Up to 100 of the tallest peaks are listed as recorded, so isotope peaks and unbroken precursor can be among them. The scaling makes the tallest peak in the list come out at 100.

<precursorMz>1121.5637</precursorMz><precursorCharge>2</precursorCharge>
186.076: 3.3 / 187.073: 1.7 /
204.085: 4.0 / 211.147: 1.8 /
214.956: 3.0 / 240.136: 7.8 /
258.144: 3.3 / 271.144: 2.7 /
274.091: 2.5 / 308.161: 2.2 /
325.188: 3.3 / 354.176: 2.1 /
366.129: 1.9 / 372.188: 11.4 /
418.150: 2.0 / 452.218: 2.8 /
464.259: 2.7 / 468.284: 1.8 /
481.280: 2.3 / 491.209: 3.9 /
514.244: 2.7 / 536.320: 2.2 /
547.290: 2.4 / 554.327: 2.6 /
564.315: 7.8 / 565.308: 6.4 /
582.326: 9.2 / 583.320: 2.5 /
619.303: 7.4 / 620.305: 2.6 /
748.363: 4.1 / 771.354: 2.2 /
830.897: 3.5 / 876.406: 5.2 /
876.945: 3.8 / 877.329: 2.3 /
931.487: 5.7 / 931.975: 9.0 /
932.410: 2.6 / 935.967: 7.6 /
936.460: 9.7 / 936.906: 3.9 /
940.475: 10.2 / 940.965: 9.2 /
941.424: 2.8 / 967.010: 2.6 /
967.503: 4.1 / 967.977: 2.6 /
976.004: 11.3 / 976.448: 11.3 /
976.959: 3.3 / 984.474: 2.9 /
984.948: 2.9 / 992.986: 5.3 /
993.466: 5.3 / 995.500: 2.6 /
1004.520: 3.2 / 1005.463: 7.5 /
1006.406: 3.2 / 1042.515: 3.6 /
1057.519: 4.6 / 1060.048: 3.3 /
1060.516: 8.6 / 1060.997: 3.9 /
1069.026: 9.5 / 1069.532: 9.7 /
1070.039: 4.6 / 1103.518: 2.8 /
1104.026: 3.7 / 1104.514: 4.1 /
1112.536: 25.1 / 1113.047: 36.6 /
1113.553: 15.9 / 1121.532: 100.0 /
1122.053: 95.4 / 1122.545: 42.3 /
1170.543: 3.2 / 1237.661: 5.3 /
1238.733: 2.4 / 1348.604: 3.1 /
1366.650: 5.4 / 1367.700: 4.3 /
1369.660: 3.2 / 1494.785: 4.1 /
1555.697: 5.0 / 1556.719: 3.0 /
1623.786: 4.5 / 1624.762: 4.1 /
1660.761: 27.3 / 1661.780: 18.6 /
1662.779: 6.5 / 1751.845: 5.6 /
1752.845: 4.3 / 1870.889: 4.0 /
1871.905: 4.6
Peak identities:
  491.209 y5
  619.303 y6
  748.363 y7
  876.406 y8
  1005.463 y9
  1348.604 y12
  1660.761 y15
  830.897 y15^2+
  1870.889 y17
  935.967 y17^2+
  992.986 y18^2+
  258.144 b2
  372.188 b3
  582.326 b5
  1237.661 b11
  1494.785 b13
  1623.786 b14
  1751.845 b15
  940.475 b16^2+
  976.004 b17^2+
  1004.520 b18^2+
  1069.026 b19^2+
  274.091 y3-H2O
  984.474 y18-NH3^2+
  240.136 b2-H2O
  354.176 b3-H2O
  452.218 b4-NH3
  564.315 b5-H2O
  565.308 b5-NH3
  931.487 b16-H2O^2+
  931.975 b16-NH3^2+
  967.010 b17-H2O^2+
  967.503 b17-NH3^2+
  995.500 b18-H2O^2+
  1060.048 b19-H2O^2+
  1060.516 b19-NH3^2+
  554.327 a5
  1112.536 p-H2O^2+
  187.073 int(GE)
  211.147 int(PL)
  325.188 int(NPL)
  583.320 b5 M+1
  620.305 y6 M+1
  936.460 y17^2+ M+1
  940.965 b16^2+ M+1
  1069.532 b19^2+ M+1
  1070.039 b19^2+ M+2
  1113.047 p-H2O^2+ M+1
  1113.553 p-H2O^2+ M+2
  1661.780 y15 M+1
  1662.779 y15 M+2
  1752.845 b15 M+1
  1871.905 y17 M+1
Candidates, best first:
#1 EKNPLPSKETIEQEKQAGES | high, 99%
Modified residues: none
Backbone bonds with an ion: 13 of 19
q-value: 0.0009
Protein: Thymosin beta-4 (TMSB4X, P62328)
Residues whose order the peaks leave open: E1-K2, P4-L5, P6-K8, E9-I11

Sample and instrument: Taxonomy: Homo sapiens. Experimental condition: material: blood serum; clinical group: healthy; extract: endogenous peptides (below 10 kDa ultrafiltrate, C18 desalted). Note that the peptides were measured with no protease digestion. The data come from Q Exactive HF.